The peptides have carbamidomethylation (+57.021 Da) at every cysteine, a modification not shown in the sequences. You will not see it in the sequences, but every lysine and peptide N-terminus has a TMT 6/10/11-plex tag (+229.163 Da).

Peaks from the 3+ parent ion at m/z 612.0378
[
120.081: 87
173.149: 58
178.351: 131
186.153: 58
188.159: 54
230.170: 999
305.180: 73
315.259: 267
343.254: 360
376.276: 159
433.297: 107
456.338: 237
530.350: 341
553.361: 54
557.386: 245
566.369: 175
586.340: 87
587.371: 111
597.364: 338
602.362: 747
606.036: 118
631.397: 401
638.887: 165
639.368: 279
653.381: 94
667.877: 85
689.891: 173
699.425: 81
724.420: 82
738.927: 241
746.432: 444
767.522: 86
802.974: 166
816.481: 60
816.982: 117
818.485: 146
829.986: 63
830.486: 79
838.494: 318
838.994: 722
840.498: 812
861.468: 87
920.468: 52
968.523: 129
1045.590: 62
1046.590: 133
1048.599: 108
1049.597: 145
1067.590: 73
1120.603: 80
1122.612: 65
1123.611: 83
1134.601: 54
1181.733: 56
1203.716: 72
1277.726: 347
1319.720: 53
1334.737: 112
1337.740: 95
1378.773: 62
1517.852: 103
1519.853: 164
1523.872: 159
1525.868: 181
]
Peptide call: ILTPLVSLDTPGK + a sodium ion in place of a proton (+21.982 Da) (site open)
Certainty: 90%
Neutral mass: 1833.092 Da
Matched peaks: {"y1": 376.276, "y2": 433.297, "y3": 530.350, "y4": 631.397, "y7": 968.523, "y8": 1067.590, "y10": 1277.726, "y10^2+": 639.368, "y11": 1378.773, "y11^2+": 689.891, "y12^2+": 746.432, "b1": 343.254, "b2": 456.338, "b3": 557.386, "b5": 767.522, "b9": 1203.716, "a1": 315.259, "precursor-H2O^3+": 606.036, "cleaved tag": 230.170}

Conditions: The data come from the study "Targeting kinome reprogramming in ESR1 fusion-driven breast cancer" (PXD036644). The study's record names Homo sapiens and Mus musculus. Digestion of the proteins employed trypsin. Fragmentation was carried out by HCD, with LTQ Orbitrap as the instrument.